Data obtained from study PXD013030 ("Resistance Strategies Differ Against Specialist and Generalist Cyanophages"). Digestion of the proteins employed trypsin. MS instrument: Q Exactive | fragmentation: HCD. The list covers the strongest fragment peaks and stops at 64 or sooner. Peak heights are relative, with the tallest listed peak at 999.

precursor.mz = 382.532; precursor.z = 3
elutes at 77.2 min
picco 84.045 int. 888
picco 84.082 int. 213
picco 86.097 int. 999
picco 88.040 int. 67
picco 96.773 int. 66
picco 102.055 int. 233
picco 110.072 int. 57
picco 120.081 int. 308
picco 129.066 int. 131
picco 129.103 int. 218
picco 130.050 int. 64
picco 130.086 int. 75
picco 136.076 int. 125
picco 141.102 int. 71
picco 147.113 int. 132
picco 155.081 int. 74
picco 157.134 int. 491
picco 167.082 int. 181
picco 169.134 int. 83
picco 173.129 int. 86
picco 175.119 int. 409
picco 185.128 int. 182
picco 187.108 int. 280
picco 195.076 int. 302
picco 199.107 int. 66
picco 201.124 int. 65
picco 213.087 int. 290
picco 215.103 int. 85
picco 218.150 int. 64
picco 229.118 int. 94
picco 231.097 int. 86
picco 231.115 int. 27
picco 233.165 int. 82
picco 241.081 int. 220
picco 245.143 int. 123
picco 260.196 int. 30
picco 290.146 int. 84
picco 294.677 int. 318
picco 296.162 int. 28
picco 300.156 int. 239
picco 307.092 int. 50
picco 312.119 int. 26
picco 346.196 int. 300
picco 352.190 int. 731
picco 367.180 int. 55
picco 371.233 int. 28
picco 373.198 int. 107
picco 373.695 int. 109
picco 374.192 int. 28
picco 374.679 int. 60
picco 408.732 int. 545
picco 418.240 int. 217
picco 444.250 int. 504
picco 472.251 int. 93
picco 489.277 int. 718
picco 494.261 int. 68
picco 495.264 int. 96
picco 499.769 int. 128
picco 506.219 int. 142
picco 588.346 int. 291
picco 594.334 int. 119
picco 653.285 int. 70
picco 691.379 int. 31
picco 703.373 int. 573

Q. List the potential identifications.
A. {"EEALDVAKDR": "99%"}

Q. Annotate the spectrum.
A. y1 (175.12), y2 (290.15), y3 (418.24), y4 (489.28), y4(2+) (245.14), y5 (588.35), y5(2+) (294.68), y6 (703.37), y6(2+) (352.19), y7(2+) (408.73), y8(2+) (444.25), y4-NH3 (472.25), y9-H2O(2+) (499.77), b2-H2O (241.08), b3-H2O (312.12), a1 (102.06), a2 (231.10), int AL-CO (157.13), int AL (185.13), int DV-CO (187.11), int LD-CO (201.12), int DV (215.10), int LD (229.12), int ALD (300.16), E-H2O immonium (84.05), K-NH3 immonium (84.08), L/I immonium (86.10), D immonium (88.04)

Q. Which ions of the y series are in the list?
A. y1, y2, y3, y4, y5, y6, y7 and y8.

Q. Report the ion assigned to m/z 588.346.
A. The identity of the m/z 588.346 peak is y5: the last 5 residues (VAKDR), charge 1+.

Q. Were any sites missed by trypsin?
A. 1, on the C-terminal side of K8.

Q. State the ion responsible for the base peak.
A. Peak at m/z 86.097, assigned L/I immonium: the immonium ion of leucine or isoleucine.